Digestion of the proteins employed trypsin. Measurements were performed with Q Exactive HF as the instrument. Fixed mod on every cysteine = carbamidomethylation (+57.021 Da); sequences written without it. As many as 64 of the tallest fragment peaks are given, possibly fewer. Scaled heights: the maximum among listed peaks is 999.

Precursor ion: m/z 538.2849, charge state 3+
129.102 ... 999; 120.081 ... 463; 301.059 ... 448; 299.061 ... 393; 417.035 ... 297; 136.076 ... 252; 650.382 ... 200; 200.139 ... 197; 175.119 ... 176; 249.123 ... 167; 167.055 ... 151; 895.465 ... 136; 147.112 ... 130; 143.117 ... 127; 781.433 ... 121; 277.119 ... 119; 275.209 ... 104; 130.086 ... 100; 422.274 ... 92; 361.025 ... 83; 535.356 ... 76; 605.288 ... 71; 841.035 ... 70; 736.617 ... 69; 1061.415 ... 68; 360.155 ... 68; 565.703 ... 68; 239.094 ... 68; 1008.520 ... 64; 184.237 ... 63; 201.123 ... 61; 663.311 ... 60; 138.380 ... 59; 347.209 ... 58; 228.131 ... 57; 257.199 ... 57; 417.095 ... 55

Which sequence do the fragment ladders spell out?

Precursor neutral mass is 1611.833 Da (m/z 538.2849, charge state 3+).

y ions read from the C-terminal end; the starting point is water plus a proton (19.018):
y1 147.112: +128.094 = K
y2 275.209: +128.097 = K
y3 422.274: +147.065 = F
y4 535.356: +113.082 = L/I
y5 650.382: +115.026 = D
y6 781.433: +131.051 = M
y7 895.465: +114.032 = N
From: last y ion; to: whole peptide (MH+); difference: 717.38 = a gap (residues unknown)

Reading the b ions from the N-terminus, with a proton (1.007) as the start:
b2 200.139: +199.132 = a mass that would fit A + K
b3 347.209: +147.070 = F
b5 605.288: +258.079 = perhaps E + E

Joining the ladders at b 605.288 and y 895.465: 113.09 = L/I

So far the sequence reads [199.132 Da]F[258.079 Da]LNMDLFKK, with masses in place of the unread parts. L stands for leucine or isoleucine, which have the same mass.

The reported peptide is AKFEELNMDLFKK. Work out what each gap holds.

Gap 199.132 -> AK (199.132)
Gap 258.079 -> EE (258.085)
Whole peptide: calculated 1611.833 Da, measured 1611.833.

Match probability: 99%
Peak annotations: 120.081 imm F, 129.102 y1-H2O, 130.086 y1-NH3, 147.112 y1, 200.139 b2, 275.209 y2, 347.209 b3, 360.155 int MDL, 422.274 y3, 535.356 y4, 605.288 b5, 650.382 y5, 781.433 y6, 895.465 y7